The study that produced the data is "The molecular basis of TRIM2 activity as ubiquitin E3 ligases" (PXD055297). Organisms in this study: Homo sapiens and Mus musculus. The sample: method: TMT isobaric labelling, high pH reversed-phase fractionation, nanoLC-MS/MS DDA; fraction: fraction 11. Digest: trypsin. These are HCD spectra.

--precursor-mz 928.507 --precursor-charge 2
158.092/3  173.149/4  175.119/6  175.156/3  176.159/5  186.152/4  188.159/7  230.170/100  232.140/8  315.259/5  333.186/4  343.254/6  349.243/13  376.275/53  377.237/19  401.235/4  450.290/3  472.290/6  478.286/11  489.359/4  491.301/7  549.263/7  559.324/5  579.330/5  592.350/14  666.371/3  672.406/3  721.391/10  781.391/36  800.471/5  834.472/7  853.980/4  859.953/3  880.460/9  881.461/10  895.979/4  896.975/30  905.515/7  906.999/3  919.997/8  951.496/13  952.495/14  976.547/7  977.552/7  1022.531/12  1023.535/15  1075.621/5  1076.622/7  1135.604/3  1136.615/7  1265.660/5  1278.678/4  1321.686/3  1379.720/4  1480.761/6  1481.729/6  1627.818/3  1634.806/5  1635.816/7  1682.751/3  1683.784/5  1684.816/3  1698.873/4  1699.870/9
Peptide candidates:
1. (tmt)-FTTSDVAAIETDK(tmt): almost certain
Molecular formula: C76[13C]8H136N16[15N]2O28 | Matched intensity: 64% | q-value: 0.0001
Peak annotations: 230.17 = intact tag, 349.24 = a1, 376.28 = y1, 377.24 = b1, 450.29 = a2, 478.29 = b2, 491.30 = y2, 579.33 = b3, 592.35 = y3, 666.37 = b4, 721.39 = y4, 781.39 = b5, 834.47 = y5, 880.46 = b6, 881.46 = b6 isotope, 905.52 = y6, 920.00 = precursor-NH3++, 951.50 = b7, 952.50 = b7 isotope, 976.55 = y7, 977.55 = y7 isotope, 1022.53 = b8, 1075.62 = y8, 1076.62 = y8 isotope, 1135.60 = b9